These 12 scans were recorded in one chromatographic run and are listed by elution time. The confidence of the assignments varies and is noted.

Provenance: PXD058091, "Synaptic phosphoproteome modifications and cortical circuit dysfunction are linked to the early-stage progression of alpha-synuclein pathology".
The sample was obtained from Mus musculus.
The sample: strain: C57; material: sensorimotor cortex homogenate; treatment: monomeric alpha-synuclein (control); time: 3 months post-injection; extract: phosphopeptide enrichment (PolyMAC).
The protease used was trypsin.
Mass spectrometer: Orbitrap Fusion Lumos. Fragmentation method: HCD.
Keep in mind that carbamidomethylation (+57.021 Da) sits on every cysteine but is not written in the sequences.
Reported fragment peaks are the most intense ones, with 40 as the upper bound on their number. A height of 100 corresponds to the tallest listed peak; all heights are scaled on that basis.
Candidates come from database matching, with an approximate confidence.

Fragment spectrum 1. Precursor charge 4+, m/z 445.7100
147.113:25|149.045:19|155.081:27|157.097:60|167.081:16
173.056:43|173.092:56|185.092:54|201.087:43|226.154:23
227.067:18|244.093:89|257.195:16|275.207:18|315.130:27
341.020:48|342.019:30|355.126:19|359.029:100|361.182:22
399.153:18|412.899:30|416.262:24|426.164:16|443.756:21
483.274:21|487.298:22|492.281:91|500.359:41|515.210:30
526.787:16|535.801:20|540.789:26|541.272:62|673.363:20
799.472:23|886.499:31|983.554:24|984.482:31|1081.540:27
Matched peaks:
- y1 +K, 147.11
- y2 +K, 275.21
- y4 +PK, 500.36
- y8, 984.48
- y9 +P, 1081.54
- y9++, 541.27
- y9+++, 361.18
- b2 +AE, 201.09
- b6, 515.21
- y7-H3PO4, 799.47
- y8-H3PO4, 886.50
- y8-H3PO4++, 443.76
- y9-H3PO4, 983.55
- y9-H3PO4++, 492.28
- y10-H3PO4++, 535.80
- b4-H2O, 355.13
- b5-H2O, 426.16
- a2, 173.09
- PS-CO internal, 157.10
- PS-H2O internal, 167.08
- DG internal, 173.06
- PS internal, 185.09
- PK internal, 226.15
- DGA internal, 244.09
- DGAA internal, 315.13
Assignment: AEDGAAPSPSSET(+79.97)PKKK
Match confidence: 0.70
Other contenders: AEDGAAPSPSS(+79.97)ETPKKK - 0.20
Observed mass: 1778.811 Da

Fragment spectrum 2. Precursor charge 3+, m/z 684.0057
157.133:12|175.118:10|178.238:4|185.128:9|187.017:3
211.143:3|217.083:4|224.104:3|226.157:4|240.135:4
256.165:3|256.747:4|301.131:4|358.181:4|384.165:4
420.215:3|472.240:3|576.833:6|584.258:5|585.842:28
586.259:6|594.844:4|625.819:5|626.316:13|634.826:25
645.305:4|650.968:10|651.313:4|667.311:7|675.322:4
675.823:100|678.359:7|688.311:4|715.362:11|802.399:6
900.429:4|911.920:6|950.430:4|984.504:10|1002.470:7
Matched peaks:
- y4, 420.22
- y7 +PPT, 715.36
- y7++, 358.18
- y8 +S, 802.40
- y10 +EA, 1002.47
- y17++, 911.92
- b4, 472.24
- b2-NH3, 211.14
Assignment: VKDEFTAEKEASPPTSADK
Match confidence: 0.90
Other contenders: none found
Bonds covered: 6 of 18
Observed mass: 2048.995 Da
Residues whose order the peaks leave open: V1-K2, D3-E4, F5-K9, E10-A11, P13-T15, S16-K19

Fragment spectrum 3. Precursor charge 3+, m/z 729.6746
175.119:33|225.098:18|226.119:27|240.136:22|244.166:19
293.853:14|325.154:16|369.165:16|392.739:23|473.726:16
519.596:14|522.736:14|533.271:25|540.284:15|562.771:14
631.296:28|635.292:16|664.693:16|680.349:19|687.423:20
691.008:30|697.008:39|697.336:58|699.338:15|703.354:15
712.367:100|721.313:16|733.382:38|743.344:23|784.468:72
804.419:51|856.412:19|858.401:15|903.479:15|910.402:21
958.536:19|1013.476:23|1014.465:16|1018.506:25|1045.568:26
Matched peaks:
- y1 +R, 175.12
- y5, 533.27
- y7 +SL, 733.38
- y8 +A, 804.42
- y9 +V, 903.48
- y10 +D, 1018.51
- b5-H3PO4, 540.28
- b6-H2O, 721.31
- b8-H3PO4, 856.41
- parent-H3PO4+++, 697.01
- parent-H3PO4+++ M+1, 697.34
Assignment: RQSS(+79.97)VTSQSQDVASLSSPSR
Match confidence: 0.40
Other contenders: RQS(+79.97)SVTSQSQDVASLSSPSR - 0.35
Observed mass: 2186.002 Da

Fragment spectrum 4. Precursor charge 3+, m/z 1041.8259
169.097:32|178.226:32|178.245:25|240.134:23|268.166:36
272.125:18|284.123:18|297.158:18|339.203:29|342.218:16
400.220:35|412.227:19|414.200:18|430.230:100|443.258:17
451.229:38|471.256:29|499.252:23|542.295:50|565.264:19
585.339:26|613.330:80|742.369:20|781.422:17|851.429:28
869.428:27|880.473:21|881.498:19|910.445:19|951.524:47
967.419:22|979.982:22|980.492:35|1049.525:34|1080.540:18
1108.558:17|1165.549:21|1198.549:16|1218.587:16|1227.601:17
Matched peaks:
- y4, 430.23
- y9, 967.42
- b4, 400.22
- b5 +A, 471.26
- b6 +A, 542.30
- b7 +A, 613.33
- b9 +PA, 781.42
- b11 +VA, 951.52
- b21++, 979.98
- y4-H2O, 412.23
- y5-H3PO4, 499.25
- y9-H3PO4, 869.43
- y24-H2O++, 1198.55
- a5, 443.26
- a7, 585.34
- AP internal, 169.10
- AAP internal, 240.13
- PAV internal, 268.17
- AEA internal, 272.13
- PGE internal, 284.12
- PAQ internal, 297.16
- APAV internal, 339.20
- PGPAQ internal, 451.23
Assignment: KAEAAAAPAVAPGPAQPGHVS(+79.97)PTPATTS(+79.97)PGEK
Match confidence: 0.80
Other contenders: KAEAAAAPAVAPGPAQPGHVSPT(+79.97)PATTS(+79.97)PGEK - 0.05
Observed mass: 3122.456 Da

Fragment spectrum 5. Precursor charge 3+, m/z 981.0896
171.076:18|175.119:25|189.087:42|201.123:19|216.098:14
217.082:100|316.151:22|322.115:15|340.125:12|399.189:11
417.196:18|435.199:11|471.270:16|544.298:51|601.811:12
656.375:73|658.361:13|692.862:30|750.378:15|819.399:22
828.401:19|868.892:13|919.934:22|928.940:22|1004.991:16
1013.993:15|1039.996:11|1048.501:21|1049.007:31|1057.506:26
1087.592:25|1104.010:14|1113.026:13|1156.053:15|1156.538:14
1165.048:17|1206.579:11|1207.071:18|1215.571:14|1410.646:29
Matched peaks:
- y1 +R, 175.12
- y6, 656.38
- y10, 1087.59
- y10++, 544.30
- y11++ +D, 601.81
- y12++ +L, 658.36
- b2 +SE, 217.08
- b3 +V, 316.15
- b4 +T, 417.20
- y13-H3PO4++, 692.86
- y14-H3PO4++, 750.38
- b4-H2O, 399.19
- a2, 189.09
- VT internal, 201.12
- SQ internal, 216.10
Assignment: SEVTSQS(+79.97)GLSNSSDS(+79.97)LDSSTRPPSVTR
Match confidence: 0.25
Other contenders: SEVTSQSGLS(+79.97)NSSDS(+79.97)LDSSTRPPSVTR - 0.20; SEVTSQSGLSNSS(+79.97)DS(+79.97)LDSSTRPPSVTR - 0.20; SEVTSQSGLSNS(+79.97)SDS(+79.97)LDSSTRPPSVTR - 0.10
Observed mass: 2940.247 Da

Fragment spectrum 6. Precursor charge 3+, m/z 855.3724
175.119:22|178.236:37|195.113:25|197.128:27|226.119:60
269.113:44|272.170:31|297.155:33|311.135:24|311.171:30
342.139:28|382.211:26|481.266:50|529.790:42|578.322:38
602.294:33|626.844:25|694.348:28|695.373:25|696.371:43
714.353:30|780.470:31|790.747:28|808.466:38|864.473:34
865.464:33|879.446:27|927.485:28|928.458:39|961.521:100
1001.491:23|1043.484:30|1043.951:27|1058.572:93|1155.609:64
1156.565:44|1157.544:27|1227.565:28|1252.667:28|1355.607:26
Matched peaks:
- y1 +R, 175.12
- y6, 696.37
- y8 +PA, 864.47
- y9 +P, 961.52
- y9++, 481.27
- y10 +P, 1058.57
- y10++, 529.79
- y11 +P, 1155.61
- y11++, 578.32
- y12 +P, 1252.67
- y12++, 626.84
- y19-H3PO4++, 927.49
- APQ internal, 297.16
Assignment: (+42.01)-MNSGT(+79.97)PPPS(+79.97)PSGPPPPPAPQPQAR
Match confidence: 0.60
Other contenders: (+42.01)-MNSGT(+79.97)PPPSPS(+79.97)GPPPPPAPQPQAR - 0.10; (+42.01)-MNS(+79.97)GTPPPS(+79.97)PSGPPPPPAPQPQAR - 0.10
Observed mass: 2563.095 Da

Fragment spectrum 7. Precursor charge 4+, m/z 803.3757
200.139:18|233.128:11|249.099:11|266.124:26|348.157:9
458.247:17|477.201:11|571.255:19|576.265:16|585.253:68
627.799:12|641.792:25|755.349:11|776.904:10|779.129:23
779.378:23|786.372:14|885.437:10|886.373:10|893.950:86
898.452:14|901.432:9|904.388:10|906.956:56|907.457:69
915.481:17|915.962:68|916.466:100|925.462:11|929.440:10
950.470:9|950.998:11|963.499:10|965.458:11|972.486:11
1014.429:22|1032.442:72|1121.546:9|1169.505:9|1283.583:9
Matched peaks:
- y8, 915.48
- y8++, 458.25
- b2 +HQ, 266.12
- b8, 904.39
- b9 +Q, 1032.44
- b10 +H, 1169.51
- b10++, 585.25
- b11++ +L, 641.79
- b16++, 929.44
- y8-NH3, 898.45
- y17-H3PO4++, 915.96
- y18-H3PO4++, 972.49
- b2-NH3, 249.10
- b8-H2O, 886.37
- b9-H2O, 1014.43
- PYS internal, 348.16
- PYSE internal, 477.20
- PYSEV internal, 576.27
- y17-H3PO4++ M+1, 916.47
Assignment: HQETYGSTQHLPYSEVVTS(+79.97)APGTMTRPR
Match confidence: 0.40
Other contenders: HQETYGSTQHLPYSEVVT(+79.97)SAPGTMTRPR - 0.25; HQETYGSTQHLPYS(+79.97)EVVTSAPGTMTRPR - 0.20
Observed mass: 3209.474 Da

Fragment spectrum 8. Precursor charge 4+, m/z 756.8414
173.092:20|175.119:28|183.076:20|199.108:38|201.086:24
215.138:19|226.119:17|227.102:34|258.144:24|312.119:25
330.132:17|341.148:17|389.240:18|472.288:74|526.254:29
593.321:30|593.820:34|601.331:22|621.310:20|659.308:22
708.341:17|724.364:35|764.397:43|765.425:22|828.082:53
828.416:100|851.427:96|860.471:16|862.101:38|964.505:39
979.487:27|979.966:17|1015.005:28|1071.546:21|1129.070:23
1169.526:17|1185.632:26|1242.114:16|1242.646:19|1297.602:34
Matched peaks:
- y1 +R, 175.12
- y4 +PVT, 472.29
- y5 +E, 601.33
- y6 +Y, 764.40
- y7 +S, 851.43
- y8 +L, 964.51
- b3 +GVT, 258.14
Assignment: GVTSNTS(+79.97)DSESSSKGQEDAILSYEPVTR
Match confidence: 0.15
Other contenders: GVTSNTSDS(+79.97)ESSSKGQEDAILSYEPVTR - 0.15; GVTSNTSDSES(+79.97)SSKGQEDAILSYEPVTR - 0.15; GVTSNTSDSESS(+79.97)SKGQEDAILSYEPVTR - 0.15
Observed mass: 3023.336 Da

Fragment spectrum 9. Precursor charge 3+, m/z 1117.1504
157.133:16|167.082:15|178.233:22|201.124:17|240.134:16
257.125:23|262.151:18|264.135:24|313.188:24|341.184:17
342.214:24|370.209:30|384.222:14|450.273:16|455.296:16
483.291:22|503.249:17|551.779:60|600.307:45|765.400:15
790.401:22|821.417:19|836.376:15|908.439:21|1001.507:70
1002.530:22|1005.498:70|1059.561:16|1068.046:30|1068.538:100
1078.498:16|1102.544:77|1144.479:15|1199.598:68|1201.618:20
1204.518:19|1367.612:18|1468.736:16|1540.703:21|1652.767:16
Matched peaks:
- y2 +SR, 262.15
- y8, 821.42
- y9 +S, 908.44
- y10 +P, 1005.50
- y10++, 503.25
- y11 +P, 1102.54
- y11++, 551.78
- y12 +P, 1199.60
- y12++, 600.31
- b3 +AIQ, 313.19
- b4 +A, 384.22
- y15-H3PO4, 1468.74
- a2, 157.13
- SL internal, 201.12
- QAG internal, 257.13
- IQAG internal, 370.21
Assignment: AIQAGCS(+79.97)QEEDSVSLQSLS(+79.97)PPPSTGSLSNSR
Match confidence: 0.25
Other contenders: AIQAGCS(+79.97)QEEDSVSLQS(+79.97)LSPPPSTGSLSNSR - 0.15; AIQAGCSQEEDS(+79.97)VSLQSLS(+79.97)PPPSTGSLSNSR - 0.15; AIQAGCSQEEDSVS(+79.97)LQSLS(+79.97)PPPSTGSLSNSR - 0.10
Observed mass: 3348.429 Da

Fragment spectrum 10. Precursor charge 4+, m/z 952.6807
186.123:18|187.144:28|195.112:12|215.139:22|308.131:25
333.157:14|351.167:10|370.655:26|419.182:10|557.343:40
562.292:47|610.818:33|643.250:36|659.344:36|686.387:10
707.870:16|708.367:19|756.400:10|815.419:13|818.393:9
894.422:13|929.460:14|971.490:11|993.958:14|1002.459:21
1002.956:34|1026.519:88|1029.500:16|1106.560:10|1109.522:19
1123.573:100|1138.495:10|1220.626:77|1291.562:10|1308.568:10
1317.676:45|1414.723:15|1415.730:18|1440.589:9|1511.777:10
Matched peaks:
- y5, 557.34
- y6 +E, 686.39
- y7 +E, 815.42
- y8 +N, 929.46
- y9 +P, 1026.52
- y10 +P, 1123.57
- y10++, 562.29
- y11 +P, 1220.63
- y11++, 610.82
- y12 +P, 1317.68
- y12++, 659.34
- y13 +P, 1414.72
- y13++, 707.87
- y14 +P, 1511.78
- y14++, 756.40
- b2 +TL, 215.14
- b11, 1138.50
- y3-H2O++, 186.12
- y10-NH3, 1106.56
- b13-H2O, 1308.57
- b14-NH3, 1440.59
- a2, 187.14
- PP internal, 195.11
- PPSS(+79.97)PP internal, 643.25
- y13++ M+1, 708.37
- y13 M+1, 1415.73
Assignment: TLGSQSFNTSDSTMLT(+79.97)PPSS(+79.97)PPPPPPPNEEPATLR
Match confidence: 0.30
Other contenders: TLGSQSFNTSDSTMLT(+79.97)PPS(+79.97)SPPPPPPPNEEPATLR - 0.10; TLGSQSFNTSDSTMLTPPS(+79.97)S(+79.97)PPPPPPPNEEPATLR - 0.10; TLGSQSFNTSDS(+79.97)TMLTPPSS(+79.97)PPPPPPPNEEPATLR - 0.05
Observed mass: 3806.694 Da

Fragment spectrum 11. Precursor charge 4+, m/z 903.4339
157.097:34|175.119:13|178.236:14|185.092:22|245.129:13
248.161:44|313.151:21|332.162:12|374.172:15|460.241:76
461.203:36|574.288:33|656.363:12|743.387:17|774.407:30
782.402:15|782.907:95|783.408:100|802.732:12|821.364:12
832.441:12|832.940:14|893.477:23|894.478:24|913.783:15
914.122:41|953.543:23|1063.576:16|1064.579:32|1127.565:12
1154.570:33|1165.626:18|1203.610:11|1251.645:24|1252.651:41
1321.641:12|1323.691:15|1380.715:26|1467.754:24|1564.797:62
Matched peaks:
- y2 +TK, 248.16
- y4 +PD, 460.24
- y6 +PV, 656.36
- y11, 1154.57
- y16++, 832.94
- b2 +SP, 185.09
- b3 +F, 332.16
- b4 +E, 461.20
- b5 +I, 574.29
- b7 +IS, 774.41
- y26-H3PO4++, 1321.64
- a2, 157.10
- SAPG internal, 313.15
- PFE internal, 374.17
Assignment: SPFEIISPPAS(+79.97)PPEMTGQRVPSAPGQESPVPDTK
Match confidence: 0.75
Other contenders: SPFEIISPPASPPEMT(+79.97)GQRVPSAPGQESPVPDTK - 0.05
Observed mass: 3609.706 Da

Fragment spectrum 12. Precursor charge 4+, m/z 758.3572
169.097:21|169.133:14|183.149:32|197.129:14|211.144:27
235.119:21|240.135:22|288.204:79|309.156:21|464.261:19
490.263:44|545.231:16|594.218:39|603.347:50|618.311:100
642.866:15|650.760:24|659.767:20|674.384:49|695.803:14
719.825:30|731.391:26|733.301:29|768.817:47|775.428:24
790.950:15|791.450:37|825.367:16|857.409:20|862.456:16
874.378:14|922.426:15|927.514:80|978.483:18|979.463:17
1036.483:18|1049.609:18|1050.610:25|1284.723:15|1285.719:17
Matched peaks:
- y2 +LR, 288.20
- y4 +SD, 490.26
- y5 +L, 603.35
- y6 +A, 674.38
- y7 +T, 775.43
- b2 +LP, 211.14
- b15-H3PO4++, 857.41
- a2, 183.15
Assignment: LPLPDDHDLS(+79.97)DRELDLEDSTALSDLR
Match confidence: 0.90
Other contenders: none found
Bonds covered: 6 of 25
Observed mass: 3029.400 Da
Residues whose order the peaks leave open: L1-P2, L3-S19, S23-D24, L25-R26